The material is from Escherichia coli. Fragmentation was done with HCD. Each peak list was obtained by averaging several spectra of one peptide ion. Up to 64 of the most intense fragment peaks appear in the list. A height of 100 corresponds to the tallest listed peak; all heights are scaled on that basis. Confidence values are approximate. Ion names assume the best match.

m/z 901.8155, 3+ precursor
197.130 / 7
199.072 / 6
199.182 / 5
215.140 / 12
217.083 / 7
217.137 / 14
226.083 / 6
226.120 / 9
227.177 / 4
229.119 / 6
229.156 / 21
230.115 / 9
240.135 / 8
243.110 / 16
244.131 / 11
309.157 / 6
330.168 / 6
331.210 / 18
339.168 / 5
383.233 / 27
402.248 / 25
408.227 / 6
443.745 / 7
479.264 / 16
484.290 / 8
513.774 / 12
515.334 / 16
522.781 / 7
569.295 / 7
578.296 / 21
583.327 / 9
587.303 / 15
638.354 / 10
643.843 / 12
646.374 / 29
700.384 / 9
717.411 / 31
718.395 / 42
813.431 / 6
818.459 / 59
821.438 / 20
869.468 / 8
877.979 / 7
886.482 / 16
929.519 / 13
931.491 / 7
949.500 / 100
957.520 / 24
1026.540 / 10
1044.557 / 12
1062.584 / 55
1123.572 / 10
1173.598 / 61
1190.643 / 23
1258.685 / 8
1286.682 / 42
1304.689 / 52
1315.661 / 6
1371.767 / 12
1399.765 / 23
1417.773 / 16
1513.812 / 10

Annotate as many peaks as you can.
y3 +GVR 331.210, y4 +A 402.248, y5 +I 515.334, y6 +M 646.374, y7 +A 717.411, y8 +T 818.459, y9 +M 949.500, y10 +L 1062.584, y11 +Q 1190.643, y12 +N 1304.689, y13 +I 1417.773, b4 484.290, b6 +SF 718.395, b7++ +P 408.227, b8 +A 886.482, b8++ 443.745, b9 +A 957.520, b9++ 479.264, b10 +S 1044.557, b10++ 522.781, b11 +E 1173.598, b11++ 587.303, b12 +L 1286.682, b12++ 643.843, b13 +I 1399.765, b13++ 700.384, b14 +N 1513.812, b15++ +Q 821.438, b16++ +L 877.979, y9-H2O 931.491, b10-H2O 1026.540, b10-H2O++ 513.774, b11-H2O++ 578.296, a9 929.519, a12 1258.685, a13 1371.767, internal-SE-H2O 199.072, internal-LI-CO 199.182, internal-SE 217.083, internal-LI 227.177, internal-AAS 230.115, internal-PAA 240.135, internal-NQ 243.110, internal-SEL 330.168, internal-PAASEL 569.295

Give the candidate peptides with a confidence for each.
IRVDSFPAASELINQLMTAMIAGVR [99%]